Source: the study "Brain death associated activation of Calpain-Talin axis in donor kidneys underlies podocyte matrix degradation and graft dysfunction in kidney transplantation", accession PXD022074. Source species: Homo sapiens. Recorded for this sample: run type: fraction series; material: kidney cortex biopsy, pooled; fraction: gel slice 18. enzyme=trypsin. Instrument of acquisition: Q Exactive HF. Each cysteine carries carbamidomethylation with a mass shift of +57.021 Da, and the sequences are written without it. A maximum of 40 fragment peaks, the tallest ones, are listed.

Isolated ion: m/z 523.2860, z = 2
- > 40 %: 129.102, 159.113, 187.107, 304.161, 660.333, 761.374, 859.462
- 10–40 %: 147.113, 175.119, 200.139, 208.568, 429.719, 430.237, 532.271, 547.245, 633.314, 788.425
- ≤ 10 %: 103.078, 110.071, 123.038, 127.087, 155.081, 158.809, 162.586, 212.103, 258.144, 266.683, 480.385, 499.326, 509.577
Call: SVAKLQDER
Match confidence: confident
Chemical formula: C43H76N14O16; Calculated mass: 1044.5564 Da; Explained intensity: 61%; Bond coverage: 6 of 8; Measured neutral mass: 1044.557 Da
Peak annotations: a2 = 159.113, y1 = 175.119, b2 = 187.107, int(AK) = 200.139, b3 = 258.144, y2 = 304.161, y7++ = 430.237, b5 = 499.326, y4 = 547.245, y5 = 660.333, y6 = 788.425, y7 = 859.462